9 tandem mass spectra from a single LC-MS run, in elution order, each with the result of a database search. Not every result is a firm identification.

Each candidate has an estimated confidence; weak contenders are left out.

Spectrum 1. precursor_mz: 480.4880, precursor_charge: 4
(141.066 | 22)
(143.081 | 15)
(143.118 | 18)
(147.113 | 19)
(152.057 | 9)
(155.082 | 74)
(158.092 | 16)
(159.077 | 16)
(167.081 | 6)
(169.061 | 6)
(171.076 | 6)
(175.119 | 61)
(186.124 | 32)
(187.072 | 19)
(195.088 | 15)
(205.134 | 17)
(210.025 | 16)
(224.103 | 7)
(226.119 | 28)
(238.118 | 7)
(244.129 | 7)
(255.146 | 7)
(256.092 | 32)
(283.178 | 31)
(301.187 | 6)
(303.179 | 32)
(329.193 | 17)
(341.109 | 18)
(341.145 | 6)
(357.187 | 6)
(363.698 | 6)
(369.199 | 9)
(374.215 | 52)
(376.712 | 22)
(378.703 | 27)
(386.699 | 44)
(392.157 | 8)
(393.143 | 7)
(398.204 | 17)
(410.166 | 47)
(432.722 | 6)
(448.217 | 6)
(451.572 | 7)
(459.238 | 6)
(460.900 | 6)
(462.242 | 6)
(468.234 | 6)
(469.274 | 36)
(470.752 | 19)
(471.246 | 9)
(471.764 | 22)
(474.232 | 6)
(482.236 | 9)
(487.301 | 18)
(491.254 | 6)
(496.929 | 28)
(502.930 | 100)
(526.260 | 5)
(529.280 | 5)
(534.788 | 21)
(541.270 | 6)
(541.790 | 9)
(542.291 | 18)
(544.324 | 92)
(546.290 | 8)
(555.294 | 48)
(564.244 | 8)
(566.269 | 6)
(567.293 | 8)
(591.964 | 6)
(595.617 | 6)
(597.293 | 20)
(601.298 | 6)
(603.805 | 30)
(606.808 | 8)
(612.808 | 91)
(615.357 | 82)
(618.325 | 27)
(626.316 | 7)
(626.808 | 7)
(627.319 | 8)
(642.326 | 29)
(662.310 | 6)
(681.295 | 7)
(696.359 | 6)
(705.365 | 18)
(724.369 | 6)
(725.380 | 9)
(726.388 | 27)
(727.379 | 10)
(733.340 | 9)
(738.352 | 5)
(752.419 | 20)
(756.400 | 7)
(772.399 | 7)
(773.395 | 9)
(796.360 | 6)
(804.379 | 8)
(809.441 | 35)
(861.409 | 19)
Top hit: [Carbamyl]-PTGDPGKNGDKGHAGLAGAR
Certainty: 90%
Fragment assignments: b1 (141.07), y1-NH3 (158.09), y1 (175.12), b2-H2O (224.10), int(PGK) (283.18), y3 (303.18), y4-NH3 (357.19), y4 (374.22), y8++ (376.71), int(DPGK) (398.20), y10++ (469.27), y5 (487.30), y6 (544.32), y12-H2O++ (546.29), y12++ (555.29), y13-NH3++ (603.81), y7 (615.36), y15-NH3++ (696.36), y8 (752.42), y9 (809.44)

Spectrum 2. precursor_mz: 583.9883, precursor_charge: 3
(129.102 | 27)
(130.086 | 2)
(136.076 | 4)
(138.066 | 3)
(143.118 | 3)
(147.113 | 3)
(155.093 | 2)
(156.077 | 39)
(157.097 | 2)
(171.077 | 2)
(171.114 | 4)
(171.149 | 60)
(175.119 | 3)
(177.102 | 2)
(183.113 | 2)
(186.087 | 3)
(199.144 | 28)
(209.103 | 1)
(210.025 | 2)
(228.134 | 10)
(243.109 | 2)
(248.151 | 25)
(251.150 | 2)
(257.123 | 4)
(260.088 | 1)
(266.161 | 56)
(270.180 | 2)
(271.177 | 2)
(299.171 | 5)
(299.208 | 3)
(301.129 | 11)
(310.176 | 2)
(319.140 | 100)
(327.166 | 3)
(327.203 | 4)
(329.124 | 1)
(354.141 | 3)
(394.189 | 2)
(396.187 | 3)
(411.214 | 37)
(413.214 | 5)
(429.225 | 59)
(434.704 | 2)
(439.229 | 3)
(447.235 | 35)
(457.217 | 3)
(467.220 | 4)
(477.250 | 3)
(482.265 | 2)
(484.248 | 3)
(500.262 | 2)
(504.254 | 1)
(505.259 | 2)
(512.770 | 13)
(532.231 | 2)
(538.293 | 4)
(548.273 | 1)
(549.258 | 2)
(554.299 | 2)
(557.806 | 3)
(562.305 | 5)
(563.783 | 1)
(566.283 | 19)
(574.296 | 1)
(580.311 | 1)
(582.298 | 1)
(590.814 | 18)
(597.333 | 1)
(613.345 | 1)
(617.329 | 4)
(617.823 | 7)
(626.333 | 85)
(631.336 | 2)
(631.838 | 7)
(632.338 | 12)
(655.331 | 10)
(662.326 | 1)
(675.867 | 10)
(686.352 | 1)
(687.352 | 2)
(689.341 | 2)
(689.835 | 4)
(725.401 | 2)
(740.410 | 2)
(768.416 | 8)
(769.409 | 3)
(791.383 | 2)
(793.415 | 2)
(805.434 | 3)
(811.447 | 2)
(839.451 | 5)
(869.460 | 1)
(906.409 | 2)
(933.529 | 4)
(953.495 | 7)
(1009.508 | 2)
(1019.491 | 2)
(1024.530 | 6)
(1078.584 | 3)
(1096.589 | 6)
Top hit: [Carbamyl]-QKVVAGVANALAHKYH with an M+1 precursor
Certainty: 85%
Lower-ranked matches: none of these, 15%
Fragment assignments: int(GV-CO) (129.10), Y immonium (136.08), y1-H2O (138.07), int(VA-CO) (143.12), y1 (156.08), int(GV) (157.10), int(VA) (171.11), int(VV-CO) (171.15), int(AN) (186.09), int(VV) (199.14), int(AH) (209.10), int(VAG) (228.13), int(ANA) (257.12), int(HK) (266.16), int(VVA) (270.18), int(NAL) (299.17), y2-H2O (301.13), y2 (319.14), int(VVAG) (327.20), y3-H2O (429.23), y3 (447.24), y8++ (477.25), int(AHKY) (500.26), y9-NH3++ (504.25), y9++ (512.77), y10++ (562.31), y4-H2O (566.28), y11-NH3++ (582.30), y11++ (590.81), y12-NH3++ (617.82), y12++ (626.33), y5 (655.33), y13++ (675.87), y14++ (725.40), y6 (768.42), y7 (839.45), y8 (953.50), y9 (1024.53)

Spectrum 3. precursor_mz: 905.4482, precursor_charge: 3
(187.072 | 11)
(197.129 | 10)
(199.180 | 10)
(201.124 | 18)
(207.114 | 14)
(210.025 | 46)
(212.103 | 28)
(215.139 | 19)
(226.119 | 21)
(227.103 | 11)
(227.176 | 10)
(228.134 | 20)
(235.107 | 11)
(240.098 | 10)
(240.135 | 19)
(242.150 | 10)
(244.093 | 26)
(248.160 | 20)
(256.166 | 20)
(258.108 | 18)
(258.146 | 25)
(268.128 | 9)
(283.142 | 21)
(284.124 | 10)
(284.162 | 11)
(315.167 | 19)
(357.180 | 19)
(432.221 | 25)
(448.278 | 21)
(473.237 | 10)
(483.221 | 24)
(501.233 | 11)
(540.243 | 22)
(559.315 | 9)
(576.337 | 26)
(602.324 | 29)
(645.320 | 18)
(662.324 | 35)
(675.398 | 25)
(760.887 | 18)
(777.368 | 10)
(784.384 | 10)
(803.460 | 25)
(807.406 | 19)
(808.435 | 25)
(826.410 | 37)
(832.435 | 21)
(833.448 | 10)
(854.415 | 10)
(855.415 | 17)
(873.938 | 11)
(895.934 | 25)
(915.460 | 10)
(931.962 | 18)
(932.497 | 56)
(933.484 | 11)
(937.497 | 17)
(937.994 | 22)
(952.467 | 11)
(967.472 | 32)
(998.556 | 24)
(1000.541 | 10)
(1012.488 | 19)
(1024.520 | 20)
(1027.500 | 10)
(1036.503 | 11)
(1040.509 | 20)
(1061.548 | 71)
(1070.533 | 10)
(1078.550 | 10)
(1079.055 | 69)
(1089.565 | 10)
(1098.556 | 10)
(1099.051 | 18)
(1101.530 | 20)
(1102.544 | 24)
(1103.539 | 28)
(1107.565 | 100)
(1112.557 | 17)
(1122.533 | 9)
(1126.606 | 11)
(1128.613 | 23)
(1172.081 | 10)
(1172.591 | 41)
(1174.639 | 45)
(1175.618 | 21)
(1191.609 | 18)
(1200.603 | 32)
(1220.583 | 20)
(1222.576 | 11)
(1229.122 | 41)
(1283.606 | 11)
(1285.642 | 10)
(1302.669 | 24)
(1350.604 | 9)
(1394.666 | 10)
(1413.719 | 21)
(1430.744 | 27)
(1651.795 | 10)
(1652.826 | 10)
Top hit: SGLGGEGPGESEKVQQLEEQVQSLTK
Certainty: 90%
Fragment assignments: int(GE) (187.07), int(LT-H2O) (197.13), int(SL) (201.12), int(GPG) (212.10), int(LT) (215.14), int(VQ) (228.13), int(EQ-H2O) (240.10), b3-H2O (240.14), int(QL) (242.15), int(GGE) (244.09), y2 (248.16), int(EQ) (258.11), b3 (258.15), int(EGP) (284.12), b4 (315.17), int(EQV) (357.18), y4 (448.28), a6 (473.24), b6-H2O (483.22), b6 (501.23), b7-H2O (540.24), y5-NH3 (559.32), y5 (576.34), y6 (675.40), y7 (803.46), y8-NH3 (915.46), y8 (932.50), y16++ (937.50), y16++ iso1 (937.99), y9 (1061.55), y19-NH3++ (1070.53), y19++ (1079.06), y20-H2O++ (1098.56), y20-NH3++ (1099.05), y20++ (1107.57), y21++ (1172.08), y10 (1174.64), y22-H2O++ (1191.61), y22++ (1200.60), y23-NH3++ (1220.58), y23++ (1229.12), y24++ (1285.64), y11 (1302.67), b15-H2O (1394.67), y12-NH3 (1413.72), y12 (1430.74)

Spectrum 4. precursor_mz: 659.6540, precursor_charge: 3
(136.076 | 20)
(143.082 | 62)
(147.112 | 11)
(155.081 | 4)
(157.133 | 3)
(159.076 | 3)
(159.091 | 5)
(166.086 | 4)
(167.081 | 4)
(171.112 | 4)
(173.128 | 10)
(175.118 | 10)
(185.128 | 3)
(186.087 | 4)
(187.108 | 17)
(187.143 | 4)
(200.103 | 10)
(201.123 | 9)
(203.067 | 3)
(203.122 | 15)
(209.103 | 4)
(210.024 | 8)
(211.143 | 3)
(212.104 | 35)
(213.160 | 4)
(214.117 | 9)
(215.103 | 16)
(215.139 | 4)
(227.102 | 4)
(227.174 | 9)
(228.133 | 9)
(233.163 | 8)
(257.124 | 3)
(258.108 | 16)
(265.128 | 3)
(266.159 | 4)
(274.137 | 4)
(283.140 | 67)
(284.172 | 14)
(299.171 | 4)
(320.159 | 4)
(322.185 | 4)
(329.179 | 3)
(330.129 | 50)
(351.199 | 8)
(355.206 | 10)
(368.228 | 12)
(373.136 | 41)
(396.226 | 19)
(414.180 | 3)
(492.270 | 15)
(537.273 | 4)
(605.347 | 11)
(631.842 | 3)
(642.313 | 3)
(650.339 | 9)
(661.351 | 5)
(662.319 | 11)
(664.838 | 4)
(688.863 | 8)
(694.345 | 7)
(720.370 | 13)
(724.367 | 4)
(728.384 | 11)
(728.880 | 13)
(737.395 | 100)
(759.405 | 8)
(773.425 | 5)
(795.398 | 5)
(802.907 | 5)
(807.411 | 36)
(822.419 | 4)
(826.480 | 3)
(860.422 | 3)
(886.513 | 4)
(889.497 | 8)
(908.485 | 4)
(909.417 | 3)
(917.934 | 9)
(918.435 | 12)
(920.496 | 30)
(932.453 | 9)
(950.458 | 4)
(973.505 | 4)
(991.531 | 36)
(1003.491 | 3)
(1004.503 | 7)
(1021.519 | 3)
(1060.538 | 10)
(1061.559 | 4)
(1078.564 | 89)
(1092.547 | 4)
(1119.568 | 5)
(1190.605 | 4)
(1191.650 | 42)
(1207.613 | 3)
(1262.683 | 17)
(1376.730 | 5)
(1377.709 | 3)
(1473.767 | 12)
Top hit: [Carbamyl]-VDDMPNALSALSDLHAHK
Certainty: 99%
Fragment assignments: b1 (143.08), y1 (147.11), int(AL-CO) (157.13), int(SA) (159.08), int(LS-CO) (173.13), int(AL) (185.13), int(NA) (186.09), int(LS) (201.12), int(SD) (203.07), int(HA) (209.10), int(PN) (212.10), b2 (258.11), y2-H2O (266.16), int(PNA) (283.14), y2 (284.17), int(NAL) (299.17), int(LHA) (322.19), y3 (355.21), b3 (373.14), int(PNAL) (396.23), int(MPNA) (414.18), y4 (492.27), y5 (605.35), y12++ (631.84), y13++ (688.86), y6 (720.37), y14-H2O++ (728.38), y14-NH3++ (728.88), y14++ (737.40), y15++ (802.91), y7 (807.41), y16++ (860.42), y17-NH3++ (909.42), y17++ (917.93), y17++ iso1 (918.44), y8 (920.50), y9 (991.53), y10-H2O (1060.54), y10 (1078.56), y11 (1191.65), y12 (1262.68), y13 (1376.73), y14 (1473.77)

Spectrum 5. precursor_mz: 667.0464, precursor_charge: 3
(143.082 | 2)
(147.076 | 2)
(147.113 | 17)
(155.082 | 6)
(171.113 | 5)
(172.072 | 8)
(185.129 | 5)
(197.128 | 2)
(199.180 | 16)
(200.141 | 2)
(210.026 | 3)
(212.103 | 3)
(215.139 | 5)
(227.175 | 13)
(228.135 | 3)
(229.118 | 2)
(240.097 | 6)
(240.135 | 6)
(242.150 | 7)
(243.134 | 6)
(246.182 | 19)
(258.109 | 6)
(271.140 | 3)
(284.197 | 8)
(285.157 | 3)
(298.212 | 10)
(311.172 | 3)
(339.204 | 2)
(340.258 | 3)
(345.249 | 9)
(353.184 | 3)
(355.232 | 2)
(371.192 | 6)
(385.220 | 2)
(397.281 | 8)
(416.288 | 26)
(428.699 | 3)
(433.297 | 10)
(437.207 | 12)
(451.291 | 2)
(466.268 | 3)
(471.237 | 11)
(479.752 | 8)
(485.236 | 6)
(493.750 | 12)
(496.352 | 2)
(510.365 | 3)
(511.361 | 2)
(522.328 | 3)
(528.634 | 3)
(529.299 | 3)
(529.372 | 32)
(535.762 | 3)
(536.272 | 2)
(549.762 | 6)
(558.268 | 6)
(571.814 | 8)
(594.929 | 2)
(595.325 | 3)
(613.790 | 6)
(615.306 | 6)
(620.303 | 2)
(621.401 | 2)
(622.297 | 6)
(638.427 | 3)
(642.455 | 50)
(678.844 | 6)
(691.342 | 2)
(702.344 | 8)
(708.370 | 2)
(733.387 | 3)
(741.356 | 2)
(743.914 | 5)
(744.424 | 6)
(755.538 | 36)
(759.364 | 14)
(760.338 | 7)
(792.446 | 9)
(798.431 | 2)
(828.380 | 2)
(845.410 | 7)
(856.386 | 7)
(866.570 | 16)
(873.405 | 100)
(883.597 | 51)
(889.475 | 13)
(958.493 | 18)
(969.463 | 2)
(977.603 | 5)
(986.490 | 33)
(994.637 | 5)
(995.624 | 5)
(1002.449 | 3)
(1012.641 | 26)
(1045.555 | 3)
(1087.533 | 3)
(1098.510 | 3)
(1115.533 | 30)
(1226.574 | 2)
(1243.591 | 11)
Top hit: IDRETSGNLEQLLLAVVK with an M+1 precursor
Certainty: 90%
Fragment assignments: y1 (147.11), int(AV) (171.11), int(GN) (172.07), int(LA) (185.13), int(LL-CO) (199.18), int(NL-CO) (200.14), int(LE-CO) (215.14), int(LL) (227.18), int(NL) (228.14), b2 (229.12), int(EQ-H2O) (240.10), int(QL) (242.15), int(LE) (243.13), y2 (246.18), int(EQ) (258.11), int(LAV) (284.20), int(GNL) (285.16), int(LLA) (298.21), int(LLL) (340.26), y3 (345.25), int(LEQ-H2O) (353.18), int(QLL) (355.23), int(LEQ) (371.19), b3 (385.22), int(LLAV) (397.28), y4 (416.29), b8++ (437.21), b9-NH3++ (485.24), b9++ (493.75), y5 (529.37), b10-NH3++ (549.76), b10++ (558.27), b11-NH3++ (613.79), b5 (615.31), b11++ (622.30), y6 (642.46), b12++ (678.84), b6 (702.34), b7-H2O (741.36), y7 (755.54), b7 (759.36), a8 (845.41), b8-NH3 (856.39), y8-NH3 (866.57), b8 (873.41), y8 (883.60), a9 (958.49), b9-NH3 (969.46), b9 (986.49), y9-H2O (994.64), y9 (1012.64), a10 (1087.53), b10-NH3 (1098.51), b10 (1115.53), b11-NH3 (1226.57), b11 (1243.59)

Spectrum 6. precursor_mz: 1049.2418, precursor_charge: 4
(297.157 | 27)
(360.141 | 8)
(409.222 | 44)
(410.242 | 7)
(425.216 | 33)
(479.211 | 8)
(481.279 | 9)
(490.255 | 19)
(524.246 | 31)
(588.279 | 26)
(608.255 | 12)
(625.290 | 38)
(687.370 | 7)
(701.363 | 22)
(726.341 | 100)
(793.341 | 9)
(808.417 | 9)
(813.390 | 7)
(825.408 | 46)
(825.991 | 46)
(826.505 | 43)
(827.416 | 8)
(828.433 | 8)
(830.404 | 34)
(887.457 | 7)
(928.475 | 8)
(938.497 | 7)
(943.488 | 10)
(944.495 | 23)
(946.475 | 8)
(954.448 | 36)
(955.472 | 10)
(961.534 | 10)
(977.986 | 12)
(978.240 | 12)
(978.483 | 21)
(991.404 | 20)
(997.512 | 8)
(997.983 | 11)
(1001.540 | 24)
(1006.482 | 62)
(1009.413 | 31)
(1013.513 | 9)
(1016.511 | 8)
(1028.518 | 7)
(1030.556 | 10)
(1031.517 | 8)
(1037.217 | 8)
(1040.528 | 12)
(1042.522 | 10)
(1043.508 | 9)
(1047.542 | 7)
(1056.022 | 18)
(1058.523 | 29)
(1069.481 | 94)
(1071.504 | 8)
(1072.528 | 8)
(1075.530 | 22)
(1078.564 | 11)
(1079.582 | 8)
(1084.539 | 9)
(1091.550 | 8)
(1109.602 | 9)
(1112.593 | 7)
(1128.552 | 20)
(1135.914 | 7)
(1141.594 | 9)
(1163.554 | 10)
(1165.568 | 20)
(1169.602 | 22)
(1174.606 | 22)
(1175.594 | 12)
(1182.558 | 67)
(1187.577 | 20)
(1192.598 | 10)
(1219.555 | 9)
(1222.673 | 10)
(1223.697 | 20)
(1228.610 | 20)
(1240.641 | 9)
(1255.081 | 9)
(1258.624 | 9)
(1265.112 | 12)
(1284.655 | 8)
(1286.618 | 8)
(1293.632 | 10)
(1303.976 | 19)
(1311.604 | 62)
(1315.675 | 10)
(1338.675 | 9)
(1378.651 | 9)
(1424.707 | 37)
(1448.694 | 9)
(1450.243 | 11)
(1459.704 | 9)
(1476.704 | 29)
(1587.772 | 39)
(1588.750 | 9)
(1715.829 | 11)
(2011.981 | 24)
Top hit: SIYDEGQSEPLTGVFTTEEVPAQQYLEIDEVTTDSFR
Certainty: 99%
Fragment assignments: int(PAQ) (297.16), int(TEE) (360.14), y3 (409.22), int(PAQQ) (425.22), b4 (479.21), y4 (524.25), int(PAQQY) (588.28), b5 (608.26), y5 (625.29), int(PAQQYL) (701.36), y6 (726.34), b7 (793.34), y7 (825.41), y8 (954.45), b9-H2O (991.40), y17-NH3++ (997.98), y17++ (1006.48), b9 (1009.41), y18++ (1056.02), y9 (1069.48), y10 (1182.56), b11 (1219.56), y11 (1311.60), y12 (1424.71), a14 (1448.69), b14 (1476.70), y13 (1587.77), y14 (1715.83), y17 (2011.98)

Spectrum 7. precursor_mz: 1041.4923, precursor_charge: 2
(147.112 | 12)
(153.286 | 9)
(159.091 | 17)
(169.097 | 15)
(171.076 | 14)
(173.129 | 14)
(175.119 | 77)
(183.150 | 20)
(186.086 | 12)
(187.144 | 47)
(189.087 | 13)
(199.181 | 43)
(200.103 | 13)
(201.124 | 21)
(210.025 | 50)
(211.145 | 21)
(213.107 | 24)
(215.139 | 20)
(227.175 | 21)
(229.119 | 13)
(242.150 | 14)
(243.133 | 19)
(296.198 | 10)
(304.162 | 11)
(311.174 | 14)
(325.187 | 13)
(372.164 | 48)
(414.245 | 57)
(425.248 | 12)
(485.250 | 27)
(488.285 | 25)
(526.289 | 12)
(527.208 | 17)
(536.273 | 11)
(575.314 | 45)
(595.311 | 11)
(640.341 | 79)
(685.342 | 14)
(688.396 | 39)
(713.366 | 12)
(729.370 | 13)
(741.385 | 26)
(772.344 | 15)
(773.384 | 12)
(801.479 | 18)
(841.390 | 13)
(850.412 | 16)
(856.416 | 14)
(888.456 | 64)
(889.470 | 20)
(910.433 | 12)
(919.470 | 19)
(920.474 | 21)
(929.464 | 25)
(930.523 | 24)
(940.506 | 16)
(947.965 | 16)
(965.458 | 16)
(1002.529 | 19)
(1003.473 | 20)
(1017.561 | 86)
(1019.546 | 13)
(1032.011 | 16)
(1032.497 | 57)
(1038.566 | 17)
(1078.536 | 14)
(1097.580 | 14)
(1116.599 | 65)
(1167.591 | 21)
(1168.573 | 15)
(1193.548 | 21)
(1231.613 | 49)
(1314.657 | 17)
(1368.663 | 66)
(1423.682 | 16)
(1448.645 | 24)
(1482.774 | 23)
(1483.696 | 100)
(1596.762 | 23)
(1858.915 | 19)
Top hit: WGQLLDHDLDFTPEPAAR with an M+1 precursor
Certainty: 90%
Fragment assignments: W immonium (159.09), int(PA) (169.10), y1 (175.12), int(GQ) (186.09), int(LL-CO) (199.18), int(LD-CO) (201.12), int(LL) (227.18), int(LD) (229.12), int(QL) (242.15), b3 (372.16), y4 (414.25), b4 (485.25), y6 (640.34), b6 (713.37), y7 (741.39), b7 (850.41), y8 (888.46), y16++ (919.47), y17++ (947.97), b8 (965.46), y9 (1003.47), p-H2O++ (1032.01), p-NH3++ (1032.50), b9 (1078.54), b10 (1193.55), y11 (1231.61), y12 (1368.66), b12-H2O (1423.68), y13 (1483.70), y14 (1596.76)

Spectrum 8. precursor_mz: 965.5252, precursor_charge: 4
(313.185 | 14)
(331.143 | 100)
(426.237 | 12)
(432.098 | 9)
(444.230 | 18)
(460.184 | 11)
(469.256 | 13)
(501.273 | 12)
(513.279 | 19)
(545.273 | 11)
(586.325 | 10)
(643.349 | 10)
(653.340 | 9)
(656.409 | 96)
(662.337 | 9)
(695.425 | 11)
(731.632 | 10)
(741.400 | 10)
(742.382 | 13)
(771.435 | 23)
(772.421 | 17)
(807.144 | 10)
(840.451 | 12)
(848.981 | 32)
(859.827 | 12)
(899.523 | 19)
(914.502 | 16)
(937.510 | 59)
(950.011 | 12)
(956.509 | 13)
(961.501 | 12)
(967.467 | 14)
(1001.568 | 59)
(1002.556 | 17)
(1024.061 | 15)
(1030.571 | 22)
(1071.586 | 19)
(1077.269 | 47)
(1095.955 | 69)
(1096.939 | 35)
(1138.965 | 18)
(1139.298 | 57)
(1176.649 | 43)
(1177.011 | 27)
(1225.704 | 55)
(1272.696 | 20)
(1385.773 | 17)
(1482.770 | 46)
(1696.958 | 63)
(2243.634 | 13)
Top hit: GC[Carbamidomethyl]ILEGPEPSQLKPLVIQ[Deamidated]AMPTLIELMKDPSVVVR
Certainty: 70%
Lower-ranked matches: GC[Carbamidomethyl]ILEGPEPSQ[Deamidated]LKPLVIQAMPTLIELMKDPSVVVR, 10%; GC[Carbamidomethyl]ILEGPEPSQLKPLVIQAMPTLIELMKDPSVVVR with an M+1 precursor, 5%
Fragment assignments under the best match: b3 (331.14), int(PSQL) (426.24), b4 (444.23), y6 (656.41), y7 (771.44), y15++ (848.98), y8 (899.52), y16++ (914.50), y17++ (950.01), y9 (1030.57), y29+++ (1077.27), y31+++ (1139.30), y22++ (1225.70), y11 (1272.70), y12 (1385.77), y15 (1696.96)

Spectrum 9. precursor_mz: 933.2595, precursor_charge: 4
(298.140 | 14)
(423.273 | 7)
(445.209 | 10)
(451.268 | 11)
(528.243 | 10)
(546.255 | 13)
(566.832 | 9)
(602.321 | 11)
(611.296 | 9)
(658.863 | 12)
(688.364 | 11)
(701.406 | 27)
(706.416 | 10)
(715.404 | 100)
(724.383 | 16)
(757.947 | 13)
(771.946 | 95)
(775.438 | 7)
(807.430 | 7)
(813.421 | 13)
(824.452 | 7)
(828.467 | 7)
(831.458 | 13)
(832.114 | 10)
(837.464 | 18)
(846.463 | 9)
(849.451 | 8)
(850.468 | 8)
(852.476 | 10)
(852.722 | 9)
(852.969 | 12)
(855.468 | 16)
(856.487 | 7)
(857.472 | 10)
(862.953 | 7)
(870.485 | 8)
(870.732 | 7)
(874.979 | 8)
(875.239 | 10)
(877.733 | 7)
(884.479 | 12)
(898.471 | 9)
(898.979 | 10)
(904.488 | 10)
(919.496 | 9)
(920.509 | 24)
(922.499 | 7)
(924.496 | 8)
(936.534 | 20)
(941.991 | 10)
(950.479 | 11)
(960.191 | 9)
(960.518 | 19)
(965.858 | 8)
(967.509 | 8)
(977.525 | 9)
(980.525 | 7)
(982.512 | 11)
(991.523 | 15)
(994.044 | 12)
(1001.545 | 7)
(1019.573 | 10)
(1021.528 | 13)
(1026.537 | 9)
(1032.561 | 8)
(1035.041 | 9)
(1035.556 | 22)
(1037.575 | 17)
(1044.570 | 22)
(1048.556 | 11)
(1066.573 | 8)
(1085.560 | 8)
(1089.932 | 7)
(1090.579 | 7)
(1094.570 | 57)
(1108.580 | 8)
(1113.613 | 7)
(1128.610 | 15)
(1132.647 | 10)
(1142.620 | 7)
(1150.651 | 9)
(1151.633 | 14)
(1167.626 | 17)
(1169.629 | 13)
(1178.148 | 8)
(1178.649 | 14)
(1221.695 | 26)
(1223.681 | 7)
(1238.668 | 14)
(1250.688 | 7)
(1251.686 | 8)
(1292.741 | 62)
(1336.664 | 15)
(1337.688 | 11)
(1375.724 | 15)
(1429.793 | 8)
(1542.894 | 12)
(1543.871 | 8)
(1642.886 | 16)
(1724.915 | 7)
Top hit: LLSHC[Carbamidomethyl]LLVTLAAHLPAEFTPAVHASLDKFLASVST
Certainty: 99%
Fragment assignments: int(PAE) (298.14), a4 (423.27), int(PAEF) (445.21), b4 (451.27), int(PAEFT) (546.26), b10-H2O++ (566.83), b5 (611.30), y13++ (688.36), b13++ (715.40), b6 (724.38), b14++ (771.95), y23+++ (813.42), b23+++ (831.46), b7 (837.46), y8 (852.48), y26+++ (898.47), b17++ (920.51), b8 (936.53), y9-NH3 (950.48), b27+++ (960.19), b27+++ iso1 (960.52), y9 (967.51), b18++ (994.04), b9-H2O (1019.57), b19-H2O++ (1035.56), b9 (1037.58), b19++ (1044.57), y21-H2O++ (1085.56), y21++ (1094.57), b21++ (1128.61), b10-H2O (1132.65), b10 (1150.65), y11 (1167.63), b22++ (1178.15), b22++ iso1 (1178.65), b11 (1221.70), y12 (1238.67), b12 (1292.74), y13 (1375.72), b13 (1429.79), b14 (1542.89), y16 (1642.89)

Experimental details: Taxon: Homo sapiens. The technique used to fragment the peptides was HCD.